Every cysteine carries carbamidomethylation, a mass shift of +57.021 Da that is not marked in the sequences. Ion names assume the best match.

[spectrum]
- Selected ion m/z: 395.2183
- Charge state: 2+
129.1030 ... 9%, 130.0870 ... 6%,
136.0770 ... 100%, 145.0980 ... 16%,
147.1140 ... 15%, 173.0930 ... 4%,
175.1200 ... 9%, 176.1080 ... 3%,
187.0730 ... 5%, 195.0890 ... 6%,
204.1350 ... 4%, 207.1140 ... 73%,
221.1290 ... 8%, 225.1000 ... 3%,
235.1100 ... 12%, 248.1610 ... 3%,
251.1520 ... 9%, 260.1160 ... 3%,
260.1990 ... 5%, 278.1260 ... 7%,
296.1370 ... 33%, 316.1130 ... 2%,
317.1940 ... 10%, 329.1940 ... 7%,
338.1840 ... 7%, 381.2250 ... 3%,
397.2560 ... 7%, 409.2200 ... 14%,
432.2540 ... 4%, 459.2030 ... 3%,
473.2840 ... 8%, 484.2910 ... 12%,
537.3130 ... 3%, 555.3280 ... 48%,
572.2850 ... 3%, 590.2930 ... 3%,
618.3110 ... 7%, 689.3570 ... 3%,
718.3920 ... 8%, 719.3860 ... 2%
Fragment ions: 147.1140 (y1), 260.1990 (y2), 397.2560 (y3), 484.2910 (y4), 555.3280 (y5), 718.3920 (y6), 235.1100 (b2), 129.1030 (y1-H2O), 130.0870 (y1-NH3), 537.3130 (y5-H2O), 207.1140 (a2), 225.1000 (int SH), 251.1520 (int HL), 278.1260 (int ASH-H2O), 296.1370 (int ASH), 338.1840 (int SHL), 409.2200 (int ASHL), 459.2030 (int YASH), 136.0770 (imm(Y))
First choice: AYASHLK
How sure: near certain
Modified residues: none
Precursor error: +5.0 ppm
Explained intensity: 77%
Cleavages seen: 6 of 6
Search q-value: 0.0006

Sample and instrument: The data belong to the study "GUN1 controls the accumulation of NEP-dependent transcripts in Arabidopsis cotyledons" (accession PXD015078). The biological source of the sample is Arabidopsis thaliana. Sample details: strain: Col-0; genotype: wild type; material: seedlings (cotyledons); treatment: lincomycin; time: 6 days after sowing; extract: soluble protein fraction. Digest: trypsin. Acquisition was done on Q Exactive.